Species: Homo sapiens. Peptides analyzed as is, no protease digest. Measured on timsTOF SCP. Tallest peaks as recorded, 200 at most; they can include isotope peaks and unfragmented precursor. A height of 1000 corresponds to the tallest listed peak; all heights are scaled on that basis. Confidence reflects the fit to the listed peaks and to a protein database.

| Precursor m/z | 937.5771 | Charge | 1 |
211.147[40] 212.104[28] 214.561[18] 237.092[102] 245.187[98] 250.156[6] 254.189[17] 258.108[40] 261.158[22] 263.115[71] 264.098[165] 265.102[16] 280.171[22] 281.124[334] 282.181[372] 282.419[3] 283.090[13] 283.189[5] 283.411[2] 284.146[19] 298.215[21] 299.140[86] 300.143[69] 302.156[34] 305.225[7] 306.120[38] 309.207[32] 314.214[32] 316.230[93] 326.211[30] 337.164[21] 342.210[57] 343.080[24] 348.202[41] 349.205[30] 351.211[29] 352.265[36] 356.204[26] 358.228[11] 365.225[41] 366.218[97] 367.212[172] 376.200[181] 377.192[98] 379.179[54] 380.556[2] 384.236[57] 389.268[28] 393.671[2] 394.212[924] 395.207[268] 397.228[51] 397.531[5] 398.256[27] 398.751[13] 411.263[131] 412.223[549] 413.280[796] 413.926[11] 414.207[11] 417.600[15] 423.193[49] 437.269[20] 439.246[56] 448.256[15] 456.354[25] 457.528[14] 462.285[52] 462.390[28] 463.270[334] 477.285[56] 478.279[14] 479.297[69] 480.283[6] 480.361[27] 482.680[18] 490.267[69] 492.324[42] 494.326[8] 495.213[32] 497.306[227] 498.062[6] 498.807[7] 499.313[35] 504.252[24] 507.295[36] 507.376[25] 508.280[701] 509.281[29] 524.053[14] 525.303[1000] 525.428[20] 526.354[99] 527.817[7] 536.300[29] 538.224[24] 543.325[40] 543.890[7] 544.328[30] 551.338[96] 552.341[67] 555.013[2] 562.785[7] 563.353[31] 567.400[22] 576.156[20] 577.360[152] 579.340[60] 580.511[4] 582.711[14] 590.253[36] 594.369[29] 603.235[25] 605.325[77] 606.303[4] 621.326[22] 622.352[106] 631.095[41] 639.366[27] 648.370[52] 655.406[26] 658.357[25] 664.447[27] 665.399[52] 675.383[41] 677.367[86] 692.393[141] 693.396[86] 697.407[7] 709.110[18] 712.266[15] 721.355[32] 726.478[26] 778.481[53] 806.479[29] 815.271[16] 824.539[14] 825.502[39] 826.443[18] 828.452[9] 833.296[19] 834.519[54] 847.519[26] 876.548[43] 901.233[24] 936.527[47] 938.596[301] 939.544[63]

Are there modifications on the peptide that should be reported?
No.

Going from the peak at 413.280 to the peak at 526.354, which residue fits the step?
A gap of 113.074 fits leucine or isoleucine (L/I), residue mass 113.084.

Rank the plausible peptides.
NPSLLPALL (confidence 99%)

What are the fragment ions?
mz,ion
211.147,internal-LP
212.104,b2
245.187,y2
282.181,internal-LPA
283.189,internal-LPA M+1
298.215,y3-H2O
299.140,b3
314.214,internal-SLL
316.230,y3
394.212,b4-H2O
395.207,b4-NH3
411.263,internal-PSLL
412.223,b4
413.280,y4
497.306,a5
507.295,b5-H2O
508.280,b5-NH3
509.281,b5-NH3 M+1
525.303,b5
526.354,y5
594.369,a6
605.325,b6-NH3
622.352,b6
675.383,b7-H2O
726.478,y7
778.481,a8
806.479,b8

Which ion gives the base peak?
m/z 525.303 is labelled b5, which refers to the first 5 residues (NPSLL), charge 1+.

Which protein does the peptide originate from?
UV excision repair protein RAD23 homolog B (RAD23B, P54727), residues 295 to 303.

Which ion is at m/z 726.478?
m/z 726.478 represents y7, namely the last 7 residues (SLLPALL), charge 1+.